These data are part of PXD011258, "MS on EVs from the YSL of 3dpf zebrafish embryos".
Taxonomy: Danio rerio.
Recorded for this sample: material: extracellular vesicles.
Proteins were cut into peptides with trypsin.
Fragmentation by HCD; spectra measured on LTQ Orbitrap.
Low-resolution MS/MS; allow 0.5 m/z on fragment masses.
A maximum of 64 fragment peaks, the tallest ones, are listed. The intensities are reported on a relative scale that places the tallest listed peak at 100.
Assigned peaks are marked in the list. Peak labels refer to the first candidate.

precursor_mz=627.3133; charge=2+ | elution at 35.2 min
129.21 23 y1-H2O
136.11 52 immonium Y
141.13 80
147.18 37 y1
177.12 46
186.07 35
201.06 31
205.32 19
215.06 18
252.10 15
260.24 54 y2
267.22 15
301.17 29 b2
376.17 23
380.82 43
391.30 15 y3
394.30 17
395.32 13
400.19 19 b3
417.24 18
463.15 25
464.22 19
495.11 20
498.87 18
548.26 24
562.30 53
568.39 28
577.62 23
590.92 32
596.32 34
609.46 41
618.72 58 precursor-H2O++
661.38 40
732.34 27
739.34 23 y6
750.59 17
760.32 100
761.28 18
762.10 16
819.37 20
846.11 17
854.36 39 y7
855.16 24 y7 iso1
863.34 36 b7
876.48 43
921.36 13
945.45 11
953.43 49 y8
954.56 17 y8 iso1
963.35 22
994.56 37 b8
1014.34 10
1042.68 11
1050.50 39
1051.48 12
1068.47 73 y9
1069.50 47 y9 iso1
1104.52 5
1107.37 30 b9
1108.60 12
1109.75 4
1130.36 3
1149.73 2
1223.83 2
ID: K(cam)DVDNAYMIK (likely) or (cam)-KDVDNAYMIK (unlikely)
Same sequence; the site is what is uncertain.
Protein match: Keratin, type II cytoskeletal 2 epidermal (KRT2, P35908) | Taxon: Homo sapiens | Measured neutral mass: 1252.612 Da